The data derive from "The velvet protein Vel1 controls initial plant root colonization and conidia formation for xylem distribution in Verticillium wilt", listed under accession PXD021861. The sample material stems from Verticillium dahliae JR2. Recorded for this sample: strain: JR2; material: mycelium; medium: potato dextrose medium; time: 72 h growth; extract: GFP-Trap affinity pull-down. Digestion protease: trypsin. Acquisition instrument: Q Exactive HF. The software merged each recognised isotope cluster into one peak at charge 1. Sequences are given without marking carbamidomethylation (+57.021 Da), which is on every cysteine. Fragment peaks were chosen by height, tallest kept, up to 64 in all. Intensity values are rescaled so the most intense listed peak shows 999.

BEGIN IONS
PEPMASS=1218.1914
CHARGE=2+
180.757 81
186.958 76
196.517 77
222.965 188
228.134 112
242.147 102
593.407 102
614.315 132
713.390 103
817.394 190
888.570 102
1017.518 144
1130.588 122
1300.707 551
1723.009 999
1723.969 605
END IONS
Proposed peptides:
1. VQLDTGVPVILGILTVLNDEQAK: probable, 90%
Calculated monoisotopic mass: 2434.3683 Da
Explained intensity: 67%
Bond coverage: 7 of 22
Neutral mass: 2434.368 Da
Residues the ladder does not order: V1-Q2, L3-G6, P8-L11, G12-I13, T15-V16, L17-K23
What each peak is: 228.134 (b2) | 242.147 (int QL) | 614.315 (b6) | 713.390 (b7) | 817.394 (y7) | 1017.518 (y9) | 1130.588 (y10) | 1300.707 (y12) | 1723.009 (y16)